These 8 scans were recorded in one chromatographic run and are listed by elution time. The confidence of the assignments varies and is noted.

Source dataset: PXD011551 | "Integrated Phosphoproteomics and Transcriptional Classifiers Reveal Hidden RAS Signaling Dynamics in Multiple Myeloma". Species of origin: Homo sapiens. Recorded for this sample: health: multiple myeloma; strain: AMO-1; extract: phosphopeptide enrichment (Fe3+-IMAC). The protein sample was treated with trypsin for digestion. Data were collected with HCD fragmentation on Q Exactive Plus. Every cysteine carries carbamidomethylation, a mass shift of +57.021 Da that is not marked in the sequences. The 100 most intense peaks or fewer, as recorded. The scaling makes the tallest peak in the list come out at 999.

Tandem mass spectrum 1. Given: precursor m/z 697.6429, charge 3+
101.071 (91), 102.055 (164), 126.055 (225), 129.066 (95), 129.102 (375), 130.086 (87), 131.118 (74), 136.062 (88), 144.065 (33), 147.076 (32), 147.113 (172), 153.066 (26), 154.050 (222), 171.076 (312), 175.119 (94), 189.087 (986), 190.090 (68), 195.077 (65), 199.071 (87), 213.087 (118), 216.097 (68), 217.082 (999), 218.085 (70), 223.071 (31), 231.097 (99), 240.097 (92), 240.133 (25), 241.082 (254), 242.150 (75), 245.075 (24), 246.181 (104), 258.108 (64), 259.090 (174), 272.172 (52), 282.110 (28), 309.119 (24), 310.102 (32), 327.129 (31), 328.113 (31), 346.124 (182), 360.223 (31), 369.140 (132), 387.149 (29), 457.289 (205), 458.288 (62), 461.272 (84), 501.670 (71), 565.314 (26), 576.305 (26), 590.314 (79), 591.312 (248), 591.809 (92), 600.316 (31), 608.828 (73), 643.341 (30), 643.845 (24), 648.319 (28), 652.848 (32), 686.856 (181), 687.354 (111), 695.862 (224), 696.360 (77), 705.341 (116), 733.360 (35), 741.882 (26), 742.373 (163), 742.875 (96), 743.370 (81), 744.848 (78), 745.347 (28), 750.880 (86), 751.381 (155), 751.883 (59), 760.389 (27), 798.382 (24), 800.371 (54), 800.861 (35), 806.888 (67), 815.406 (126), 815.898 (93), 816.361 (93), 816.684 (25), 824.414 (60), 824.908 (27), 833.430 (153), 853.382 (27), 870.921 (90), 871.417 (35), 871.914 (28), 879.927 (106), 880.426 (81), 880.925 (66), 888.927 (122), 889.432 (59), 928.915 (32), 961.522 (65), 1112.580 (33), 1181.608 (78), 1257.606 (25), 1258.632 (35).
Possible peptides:
1) SEEEQSSSS[Phospho]VKKDETNVK: very likely, 90%
2) SEEEQSSS[Phospho]SVKKDETNVK: long shot, 10%
The peaks do not settle the modification site.
Fragment assignments (first sequence):
101.071 → imm Q
102.055 → imm E
129.102 → y1-H2O
130.086 → y1-NH3
147.113 → y1
189.087 → a2
190.090 → a2 M+1
199.071 → b2-H2O
213.087 → internal ET-H2O
216.097 → internal QS
217.082 → b2
218.085 → b2 M+1
231.097 → internal ET
240.097 → internal EQ-H2O
241.082 → internal EE-H2O
245.075 → internal DE
246.181 → y2
258.108 → internal EQ
259.090 → internal EE
328.113 → b3-H2O
346.124 → b3
360.223 → y3
369.140 → internal EEQ-H2O
387.149 → internal EEQ
461.272 → y4
565.314 → y10-H3PO4++
590.314 → y5
608.828 → y11-H3PO4++
695.862 → y13-H3PO4++
696.360 → y13-H3PO4++ M+1
705.341 → y6
744.848 → y13++
745.347 → y13++ M+1
800.371 → y14-NH3++
824.414 → y15-H3PO4++
824.908 → y15-H3PO4++ M+1
833.430 → y7
888.927 → y16-H3PO4++
889.432 → y16-H3PO4++ M+1
928.915 → y16-H2O++
961.522 → y8

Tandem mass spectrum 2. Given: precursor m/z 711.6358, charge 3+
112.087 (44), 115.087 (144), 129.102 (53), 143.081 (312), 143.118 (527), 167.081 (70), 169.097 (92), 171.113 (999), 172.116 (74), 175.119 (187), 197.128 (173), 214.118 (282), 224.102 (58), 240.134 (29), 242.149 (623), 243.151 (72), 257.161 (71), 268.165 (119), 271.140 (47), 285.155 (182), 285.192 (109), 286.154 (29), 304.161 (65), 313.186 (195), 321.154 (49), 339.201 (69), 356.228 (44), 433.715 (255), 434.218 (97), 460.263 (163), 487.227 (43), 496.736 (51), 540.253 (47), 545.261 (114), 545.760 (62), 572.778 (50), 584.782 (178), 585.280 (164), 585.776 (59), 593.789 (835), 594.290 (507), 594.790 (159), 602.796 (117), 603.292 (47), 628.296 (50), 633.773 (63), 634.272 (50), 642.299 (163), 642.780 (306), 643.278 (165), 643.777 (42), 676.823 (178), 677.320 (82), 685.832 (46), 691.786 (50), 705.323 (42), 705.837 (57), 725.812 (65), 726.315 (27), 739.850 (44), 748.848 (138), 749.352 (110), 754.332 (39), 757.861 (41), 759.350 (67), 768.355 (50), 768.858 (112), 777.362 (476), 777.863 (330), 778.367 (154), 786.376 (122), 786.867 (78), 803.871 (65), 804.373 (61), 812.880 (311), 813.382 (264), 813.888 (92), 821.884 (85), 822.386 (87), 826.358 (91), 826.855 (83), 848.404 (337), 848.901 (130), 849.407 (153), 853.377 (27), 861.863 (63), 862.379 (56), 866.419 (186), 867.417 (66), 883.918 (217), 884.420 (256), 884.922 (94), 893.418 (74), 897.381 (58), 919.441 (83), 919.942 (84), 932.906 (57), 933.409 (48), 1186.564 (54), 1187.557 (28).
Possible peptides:
1) VAAAAGSGPS[Phospho]PPGS[Phospho]PGHDRER: likely, 75%
2) VAAAAGS[Phospho]GPSPPGS[Phospho]PGHDRER: long shot, 20%
The peaks do not settle the modification site.
Fragment assignments (first sequence):
112.087 → imm R-NH3
115.087 → internal AA-CO
143.081 → internal AA
143.118 → a2
171.113 → b2
172.116 → b2 M+1
175.119 → y1
214.118 → internal AAA
242.149 → b3
243.151 → b3 M+1
271.140 → internal AAAG
285.155 → internal AAAA
285.192 → a4
286.154 → y2-H2O
304.161 → y2
313.186 → b4
433.715 → y7++
434.218 → y7++ M+1
460.263 → y3
496.736 → y9-H3PO4++
545.261 → y10-H3PO4++
545.760 → y10-H3PO4++ M+1
593.789 → y11-H3PO4++
594.290 → y11-H3PO4++ M+1
594.790 → y11-H3PO4++ M+2
633.773 → y11-H2O++
634.272 → y11-H2O++ M+1
642.780 → y11++
643.278 → y11++ M+1
643.777 → y11++ M+2
725.812 → y13-H3PO4++
726.315 → y13-H3PO4++ M+1
826.358 → y16-H3PO4++
826.855 → y16-H3PO4++ M+1
848.404 → y7-H2O
849.407 → y7-H2O M+1
861.863 → y17-H3PO4++
866.419 → y7
867.417 → y7 M+1
897.381 → y18-H3PO4++
932.906 → y19-H3PO4++
933.409 → y19-H3PO4++ M+1
1186.564 → y11-H3PO4
1187.557 → y11-H3PO4 M+1

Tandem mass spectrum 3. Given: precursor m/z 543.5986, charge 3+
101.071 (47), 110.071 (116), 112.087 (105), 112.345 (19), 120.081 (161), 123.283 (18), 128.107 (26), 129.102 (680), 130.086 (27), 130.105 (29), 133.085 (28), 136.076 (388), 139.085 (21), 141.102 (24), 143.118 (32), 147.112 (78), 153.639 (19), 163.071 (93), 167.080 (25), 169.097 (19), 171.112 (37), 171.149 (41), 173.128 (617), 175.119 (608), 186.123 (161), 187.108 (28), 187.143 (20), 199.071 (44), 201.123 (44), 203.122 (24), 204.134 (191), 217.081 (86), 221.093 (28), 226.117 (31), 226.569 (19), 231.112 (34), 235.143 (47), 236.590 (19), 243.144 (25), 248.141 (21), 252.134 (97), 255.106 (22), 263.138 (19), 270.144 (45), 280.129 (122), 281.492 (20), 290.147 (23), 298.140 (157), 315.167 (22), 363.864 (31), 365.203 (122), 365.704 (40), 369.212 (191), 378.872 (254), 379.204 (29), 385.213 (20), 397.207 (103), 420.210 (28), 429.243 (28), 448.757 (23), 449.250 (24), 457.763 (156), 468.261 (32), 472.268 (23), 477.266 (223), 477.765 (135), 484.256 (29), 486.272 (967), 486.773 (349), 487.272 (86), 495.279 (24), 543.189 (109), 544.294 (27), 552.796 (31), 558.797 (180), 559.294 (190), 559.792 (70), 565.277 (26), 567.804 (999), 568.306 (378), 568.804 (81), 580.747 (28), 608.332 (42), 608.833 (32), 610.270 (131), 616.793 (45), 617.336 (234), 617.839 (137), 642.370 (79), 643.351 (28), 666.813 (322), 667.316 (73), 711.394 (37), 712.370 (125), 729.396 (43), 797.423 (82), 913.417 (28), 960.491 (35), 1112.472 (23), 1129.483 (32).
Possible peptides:
1) [Gln->pyro-Glu]-QSVVYGGKS[Phospho]TIRDR: likely, 70%
2) [Gln->pyro-Glu]-QSVVYGGKST[Phospho]IRDR: long shot, 25%
The peaks do not settle the modification site.
Fragment assignments (first sequence):
101.071 → imm Q
112.087 → imm R-NH3
136.076 → imm Y
169.097 → internal SV-H2O
175.119 → y1
186.123 → internal GK
187.108 → internal SV
199.071 → b2
221.093 → internal YG
235.143 → internal VY-CO
243.144 → internal GGK
263.138 → internal VY
270.144 → a3
280.129 → b3-H2O
290.147 → y2
298.140 → b3
365.203 → y6-H3PO4++
365.704 → y6-H3PO4++ M+1
369.212 → a4
397.207 → b4
457.763 → y8-H3PO4++
486.272 → y9-H3PO4++
486.773 → y9-H3PO4++ M+1
487.272 → y9-H3PO4++ M+2
567.804 → y10-H3PO4++
568.306 → y10-H3PO4++ M+1
568.804 → y10-H3PO4++ M+2
616.793 → y10++
617.336 → y11-H3PO4++
617.839 → y11-H3PO4++ M+1
642.370 → y5-H2O
643.351 → y5-NH3
729.396 → y6-H3PO4

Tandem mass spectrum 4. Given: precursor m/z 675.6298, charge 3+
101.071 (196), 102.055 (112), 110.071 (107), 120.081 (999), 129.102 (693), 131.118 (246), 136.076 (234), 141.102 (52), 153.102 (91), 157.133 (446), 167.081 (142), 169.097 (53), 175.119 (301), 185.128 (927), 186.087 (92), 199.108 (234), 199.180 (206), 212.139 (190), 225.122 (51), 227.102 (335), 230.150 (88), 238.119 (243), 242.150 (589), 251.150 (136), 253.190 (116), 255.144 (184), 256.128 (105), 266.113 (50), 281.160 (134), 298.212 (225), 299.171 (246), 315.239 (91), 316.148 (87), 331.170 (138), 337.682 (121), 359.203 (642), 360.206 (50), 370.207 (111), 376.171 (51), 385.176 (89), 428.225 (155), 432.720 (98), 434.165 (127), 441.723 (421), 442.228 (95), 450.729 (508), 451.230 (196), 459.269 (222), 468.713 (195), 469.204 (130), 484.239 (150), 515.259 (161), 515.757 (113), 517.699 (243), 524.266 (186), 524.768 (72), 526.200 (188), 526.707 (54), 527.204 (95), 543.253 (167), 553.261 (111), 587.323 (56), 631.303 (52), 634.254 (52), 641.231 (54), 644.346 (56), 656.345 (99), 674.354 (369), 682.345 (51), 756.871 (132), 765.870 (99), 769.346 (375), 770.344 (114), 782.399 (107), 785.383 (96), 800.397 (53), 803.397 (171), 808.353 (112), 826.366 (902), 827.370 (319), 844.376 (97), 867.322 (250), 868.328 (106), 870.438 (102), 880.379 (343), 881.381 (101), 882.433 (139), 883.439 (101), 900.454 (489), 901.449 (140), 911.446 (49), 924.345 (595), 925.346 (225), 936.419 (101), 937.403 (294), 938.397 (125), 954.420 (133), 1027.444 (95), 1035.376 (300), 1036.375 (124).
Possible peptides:
1) KTS[Phospho]PASLDFPESQKSS[Phospho]R: toss-up, 50%
2) KTS[Phospho]PASLDFPESQKS[Phospho]SR: toss-up, 45%
The peaks do not settle the modification site.
Fragment assignments (first sequence):
101.071 → imm Q
102.055 → imm E
120.081 → imm F
175.119 → y1
212.139 → b2-H2O
230.150 → b2
238.119 → internal PAS-H2O
256.128 → internal PAS
299.171 → b3-H3PO4
316.148 → internal SLD
331.170 → y3-H3PO4
337.682 → y6-H3PO4++
450.729 → y8-H3PO4++
451.230 → y8-H3PO4++ M+1
459.269 → y4-H3PO4
484.239 → internal PASLD
524.266 → y9-H3PO4++
524.768 → y9-H3PO4++ M+1
587.323 → y5-H3PO4
634.254 → b6-H2O
765.870 → y14-H3PO4++
782.399 → b8-H3PO4
803.397 → y7-H3PO4
880.379 → b8
881.381 → b8 M+1
900.454 → y8-H3PO4
901.449 → y8-H3PO4 M+1
1027.444 → b9

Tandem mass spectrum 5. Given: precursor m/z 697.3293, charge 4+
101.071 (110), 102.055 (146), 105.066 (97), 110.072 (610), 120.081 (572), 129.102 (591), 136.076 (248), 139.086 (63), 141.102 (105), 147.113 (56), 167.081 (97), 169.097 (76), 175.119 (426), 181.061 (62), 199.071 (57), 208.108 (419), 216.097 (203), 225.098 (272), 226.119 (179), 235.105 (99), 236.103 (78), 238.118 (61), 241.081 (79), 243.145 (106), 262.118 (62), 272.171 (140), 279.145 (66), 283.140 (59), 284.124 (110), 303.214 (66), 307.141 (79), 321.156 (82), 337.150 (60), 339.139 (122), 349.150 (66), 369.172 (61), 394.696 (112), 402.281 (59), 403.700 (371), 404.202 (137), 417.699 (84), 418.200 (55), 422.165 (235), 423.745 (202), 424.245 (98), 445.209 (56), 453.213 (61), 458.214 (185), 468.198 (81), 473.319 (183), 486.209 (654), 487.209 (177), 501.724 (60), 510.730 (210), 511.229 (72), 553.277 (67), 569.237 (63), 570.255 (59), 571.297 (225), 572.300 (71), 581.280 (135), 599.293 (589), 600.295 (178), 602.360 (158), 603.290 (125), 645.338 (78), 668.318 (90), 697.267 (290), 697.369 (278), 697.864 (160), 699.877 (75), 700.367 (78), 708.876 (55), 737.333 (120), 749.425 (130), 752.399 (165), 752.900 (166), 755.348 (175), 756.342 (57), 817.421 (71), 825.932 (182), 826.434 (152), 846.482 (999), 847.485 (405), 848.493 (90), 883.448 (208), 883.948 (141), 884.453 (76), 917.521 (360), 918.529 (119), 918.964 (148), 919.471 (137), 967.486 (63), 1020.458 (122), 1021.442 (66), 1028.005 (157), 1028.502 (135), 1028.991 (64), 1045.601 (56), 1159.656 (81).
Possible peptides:
1) HSGGFLSS[Phospho]PADFSQENKAPFEAVKR: near certain, 98%
Fragment assignments:
101.071 → imm Q
102.055 → imm E
110.072 → imm H
120.081 → imm F
141.102 → internal PA-CO
169.097 → internal PA
175.119 → y1
216.097 → internal SQ
225.098 → b2
243.145 → internal NK
262.118 → internal GGF
284.124 → internal PAD
303.214 → y2
339.139 → b4
349.150 → internal SGGF
402.281 → y3
423.745 → y7++
424.245 → y7++ M+1
445.209 → internal APFE
458.214 → a5
468.198 → b5-H2O
473.319 → y4
486.209 → b5
487.209 → b5 M+1
571.297 → a6
572.300 → a6 M+1
581.280 → b6-H2O
599.293 → b6
600.295 → b6 M+1
602.360 → y5
668.318 → b7-H2O
699.877 → y12-H2O++
700.367 → y12-NH3++
708.876 → y12++
749.425 → y6
752.399 → y13++
752.900 → y13++ M+1
755.348 → b8-H3PO4
817.421 → y14-NH3++
825.932 → y14++
826.434 → y14++ M+1
846.482 → y7
847.485 → y7 M+1
848.493 → y7 M+2
883.448 → y15++
883.948 → y15++ M+1
884.453 → y15++ M+2
917.521 → y8
918.529 → y8 M+1
918.964 → y16++
919.471 → y16++ M+1
967.486 → y17++
1159.656 → y10

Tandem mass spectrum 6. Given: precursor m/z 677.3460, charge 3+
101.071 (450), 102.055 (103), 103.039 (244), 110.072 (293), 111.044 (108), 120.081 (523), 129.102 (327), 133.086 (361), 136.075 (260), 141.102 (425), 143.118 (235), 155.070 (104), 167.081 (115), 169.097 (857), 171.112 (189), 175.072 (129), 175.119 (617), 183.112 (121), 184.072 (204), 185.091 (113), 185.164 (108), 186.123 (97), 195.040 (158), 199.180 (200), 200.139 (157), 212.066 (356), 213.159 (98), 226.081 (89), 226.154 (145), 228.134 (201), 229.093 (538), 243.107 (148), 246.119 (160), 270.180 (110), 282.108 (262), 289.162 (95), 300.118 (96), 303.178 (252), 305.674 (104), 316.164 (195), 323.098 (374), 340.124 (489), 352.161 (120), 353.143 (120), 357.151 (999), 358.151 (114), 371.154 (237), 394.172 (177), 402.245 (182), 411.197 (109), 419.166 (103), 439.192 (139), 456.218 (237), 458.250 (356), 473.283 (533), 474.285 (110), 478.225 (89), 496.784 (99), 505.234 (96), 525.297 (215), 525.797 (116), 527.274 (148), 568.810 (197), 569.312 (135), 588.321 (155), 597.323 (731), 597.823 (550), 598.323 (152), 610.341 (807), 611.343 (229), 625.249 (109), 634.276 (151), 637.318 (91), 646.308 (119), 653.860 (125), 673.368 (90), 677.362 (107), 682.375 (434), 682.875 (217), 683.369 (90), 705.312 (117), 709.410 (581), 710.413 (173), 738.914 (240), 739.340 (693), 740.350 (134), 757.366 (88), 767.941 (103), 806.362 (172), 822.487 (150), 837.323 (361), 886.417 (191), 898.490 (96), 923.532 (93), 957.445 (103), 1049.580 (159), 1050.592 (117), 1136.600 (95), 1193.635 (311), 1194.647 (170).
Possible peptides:
1) NNQVLGIGSGS[Phospho]TIVHAVQR: very likely, 90%
2) NNQVLGIGSGST[Phospho]IVHAVQR: long shot, 10%
The peaks do not settle the modification site.
Fragment assignments (first sequence):
101.071 → imm Q
110.072 → imm H
143.118 → internal LG-CO
171.112 → internal LG
175.119 → y1
185.164 → internal VL-CO
200.139 → internal QV-CO
212.066 → b2-NH3
213.159 → internal VL
228.134 → internal QV
229.093 → b2
243.107 → internal NQ
270.180 → internal VLG
303.178 → y2
305.674 → y5++
340.124 → b3-NH3
357.151 → b3
358.151 → b3 M+1
402.245 → y3
439.192 → b4-NH3
456.218 → b4
473.283 → y4
474.285 → y4 M+1
496.784 → y9-H3PO4++
525.297 → y10-H3PO4++
525.797 → y10-H3PO4++ M+1
568.810 → y11-H3PO4++
569.312 → y11-H3PO4++ M+1
597.323 → y12-H3PO4++
597.823 → y12-H3PO4++ M+1
598.323 → y12-H3PO4++ M+2
610.341 → y5
611.343 → y5 M+1
646.308 → y12++
653.860 → y13-H3PO4++
682.375 → y14-H3PO4++
682.875 → y14-H3PO4++ M+1
709.410 → y6
710.413 → y6 M+1
738.914 → y15-H3PO4++
822.487 → y7
923.532 → y8
1049.580 → y10-H3PO4
1050.592 → y10-H3PO4 M+1
1193.635 → y12-H3PO4
1194.647 → y12-H3PO4 M+1

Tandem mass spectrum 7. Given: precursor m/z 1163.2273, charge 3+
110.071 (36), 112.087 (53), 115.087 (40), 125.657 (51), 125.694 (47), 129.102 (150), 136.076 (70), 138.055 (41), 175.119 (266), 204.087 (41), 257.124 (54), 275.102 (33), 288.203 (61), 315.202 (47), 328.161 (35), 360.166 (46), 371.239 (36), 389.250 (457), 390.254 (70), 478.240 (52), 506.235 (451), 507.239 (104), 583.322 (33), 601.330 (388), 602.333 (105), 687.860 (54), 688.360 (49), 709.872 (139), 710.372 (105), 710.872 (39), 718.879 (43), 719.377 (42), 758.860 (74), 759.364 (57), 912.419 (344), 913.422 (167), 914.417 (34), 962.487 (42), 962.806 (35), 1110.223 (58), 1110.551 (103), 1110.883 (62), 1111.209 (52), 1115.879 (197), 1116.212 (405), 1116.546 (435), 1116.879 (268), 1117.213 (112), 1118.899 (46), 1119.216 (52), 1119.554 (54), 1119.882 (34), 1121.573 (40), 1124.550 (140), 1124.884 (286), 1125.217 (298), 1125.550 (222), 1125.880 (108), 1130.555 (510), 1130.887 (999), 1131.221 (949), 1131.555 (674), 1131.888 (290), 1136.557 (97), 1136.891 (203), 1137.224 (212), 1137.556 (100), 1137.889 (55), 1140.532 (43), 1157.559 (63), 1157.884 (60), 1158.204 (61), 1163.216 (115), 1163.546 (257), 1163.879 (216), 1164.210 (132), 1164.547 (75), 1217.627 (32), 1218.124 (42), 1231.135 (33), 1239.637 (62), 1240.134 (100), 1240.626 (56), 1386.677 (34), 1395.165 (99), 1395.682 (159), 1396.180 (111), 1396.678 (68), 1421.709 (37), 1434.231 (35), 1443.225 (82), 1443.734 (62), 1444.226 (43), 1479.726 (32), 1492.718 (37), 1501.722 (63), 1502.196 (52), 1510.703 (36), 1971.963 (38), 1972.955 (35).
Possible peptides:
1) [Acetyl]-SYGRPPPDVEGMTSLKVDNLTYRTS[Phospho]PDTLR: very likely, 95%
Fragment assignments:
112.087 → imm R-NH3
136.076 → imm Y
175.119 → y1
275.102 → b2-H2O
288.203 → y2
371.239 → y3-H2O
389.250 → y3
390.254 → y3 M+1
478.240 → a4
506.235 → b4
507.239 → b4 M+1
583.322 → y5-H2O
601.330 → y5
602.333 → y5 M+1
709.872 → y12-H3PO4++
710.372 → y12-H3PO4++ M+1
710.872 → y12-H3PO4++ M+2
758.860 → y12++
759.364 → y12++ M+1
912.419 → b8
913.422 → b8 M+1
914.417 → b8 M+2
1130.555 → p-H3PO4+++
1130.887 → p-H3PO4+++ M+1
1131.221 → p-H3PO4+++ M+2
1131.555 → p-H3PO4+++ M+3
1140.532 → b10
1163.216 → p+++
1163.546 → p+++ M+1
1163.879 → p+++ M+2
1164.210 → p+++ M+3
1239.637 → y22-H3PO4++
1240.134 → y22-H3PO4++ M+1
1240.626 → y22-H3PO4++ M+2
1395.165 → b25-H3PO4++
1492.718 → b26++
1971.963 → b18
1972.955 → b18 M+1

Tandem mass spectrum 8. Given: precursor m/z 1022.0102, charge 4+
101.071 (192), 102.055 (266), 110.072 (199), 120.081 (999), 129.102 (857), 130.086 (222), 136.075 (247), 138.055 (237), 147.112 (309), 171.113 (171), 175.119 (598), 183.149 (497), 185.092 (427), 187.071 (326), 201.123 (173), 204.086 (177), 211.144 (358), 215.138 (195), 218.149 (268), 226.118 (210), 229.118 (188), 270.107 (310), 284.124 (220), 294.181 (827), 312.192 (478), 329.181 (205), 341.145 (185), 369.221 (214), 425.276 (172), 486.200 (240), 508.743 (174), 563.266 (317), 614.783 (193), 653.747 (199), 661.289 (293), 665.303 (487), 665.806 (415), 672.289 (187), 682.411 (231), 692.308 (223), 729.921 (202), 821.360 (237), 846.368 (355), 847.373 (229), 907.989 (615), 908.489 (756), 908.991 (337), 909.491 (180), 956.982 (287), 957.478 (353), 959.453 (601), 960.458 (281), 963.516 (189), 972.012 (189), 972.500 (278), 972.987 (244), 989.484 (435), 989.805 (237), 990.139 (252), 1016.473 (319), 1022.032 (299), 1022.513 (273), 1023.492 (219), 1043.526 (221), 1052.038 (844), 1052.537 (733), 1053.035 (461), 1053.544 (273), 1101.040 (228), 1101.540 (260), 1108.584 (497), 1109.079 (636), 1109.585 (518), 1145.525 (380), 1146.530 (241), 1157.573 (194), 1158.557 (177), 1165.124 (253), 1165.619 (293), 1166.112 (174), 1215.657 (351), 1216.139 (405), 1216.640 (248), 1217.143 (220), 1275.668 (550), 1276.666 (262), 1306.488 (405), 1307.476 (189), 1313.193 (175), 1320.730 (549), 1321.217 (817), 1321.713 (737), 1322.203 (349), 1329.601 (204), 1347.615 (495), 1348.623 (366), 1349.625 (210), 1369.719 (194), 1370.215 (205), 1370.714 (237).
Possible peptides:
1) RPYEDQGLGETTPLTIICQPMQPLRVNS[Phospho]QPGPQKR: near certain, 99%
Fragment assignments:
101.071 → imm Q
102.055 → imm E
136.075 → imm Y
175.119 → y1
294.181 → internal TPL-H2O
312.192 → internal TPL
425.276 → internal PLTI
508.743 → b9++
614.783 → b11-H2O++
661.289 → b5
665.303 → b12-H2O++
665.806 → b12-H2O++ M+1
682.411 → y6
729.921 → y13-H3PO4++
846.368 → b7
847.373 → b7 M+1
907.989 → y16-H3PO4++
908.489 → y16-H3PO4++ M+1
908.991 → y16-H3PO4++ M+2
909.491 → y16-H3PO4++ M+3
956.982 → y16++
957.478 → y16++ M+1
959.453 → b8
960.458 → b8 M+1
972.012 → y17-H3PO4++
1016.473 → b9
1052.038 → y18-H3PO4++
1052.537 → y18-H3PO4++ M+1
1053.035 → y18-H3PO4++ M+2
1053.544 → y18-H3PO4++ M+3
1101.040 → y18++
1101.540 → y18++ M+1
1108.584 → y19-H3PO4++
1109.079 → y19-H3PO4++ M+1
1109.585 → y19-H3PO4++ M+2
1145.525 → b10
1146.530 → b10 M+1
1157.573 → y19++
1165.124 → y20-H3PO4++
1165.619 → y20-H3PO4++ M+1
1166.112 → y20-H3PO4++ M+2
1215.657 → y21-H3PO4++
1320.730 → y23-H3PO4++
1329.601 → b12-H2O
1347.615 → b12
1348.623 → b12 M+1
1349.625 → b12 M+2
1369.719 → y23++
1370.215 → y23++ M+1
1370.714 → y23++ M+2